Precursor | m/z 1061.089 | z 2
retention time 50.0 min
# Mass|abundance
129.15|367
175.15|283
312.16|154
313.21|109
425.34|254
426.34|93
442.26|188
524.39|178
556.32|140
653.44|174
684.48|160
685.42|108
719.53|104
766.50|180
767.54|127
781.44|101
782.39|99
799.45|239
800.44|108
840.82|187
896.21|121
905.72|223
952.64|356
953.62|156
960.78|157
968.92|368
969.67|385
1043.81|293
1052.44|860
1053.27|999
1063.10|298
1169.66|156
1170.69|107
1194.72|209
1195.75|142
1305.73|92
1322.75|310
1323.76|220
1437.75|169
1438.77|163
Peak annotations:
175.15 → y1
312.16 → y2
425.34 → y3
524.39 → y4
653.44 → y5
766.50 → y6
952.64 → y8
1194.72 → y10
1322.75 → y11
1437.75 → y12
719.53 → y12²⁺
968.92 → y16²⁺
313.21 → b3
442.26 → b4
556.32 → b5
684.48 → b6
799.45 → b7
1169.66 → b10
905.72 → b16²⁺
1305.73 → y11-NH3
896.21 → y15-H2O²⁺
781.44 → b7-H2O
1052.44 → precursor-H2O²⁺
426.34 → y3 M+1
800.44 → b7 M+1
953.62 → y8 M+1
1170.69 → b10 M+1
1195.75 → y10 M+1
1323.76 → y11 M+1
1438.77 → y12 M+1
Plausible peptides:
#1 ALKENKDQLESVLEVLHR (0.99)
Share of listed intensity explained: 67%; Cleavages seen: 14 of 17; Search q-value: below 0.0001; Source protein: Pleckstrin homology domain-containing family A member 7 (Plekha7, Q3UIL6); Location: 711-728; Species: Mus musculus; Neutral mass: 2120.163 Da; Residues whose order the peaks leave open: A1-L2, L9-E10, S11-V12

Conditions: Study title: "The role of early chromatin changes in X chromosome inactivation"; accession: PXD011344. The sample was taken from Mus musculus. The sample: strain: TX1072 female embryonic stem cell line or derived clone; material: embryonic stem cell nuclear extract; extract: anti-FLAG immunoprecipitation, on-bead digest. Digestion of the proteins employed trypsin. For these measurements the instrument was Orbitrap Fusion and fragmentation was done by HCD. Expect fragment mass errors of up to 0.5 m/z.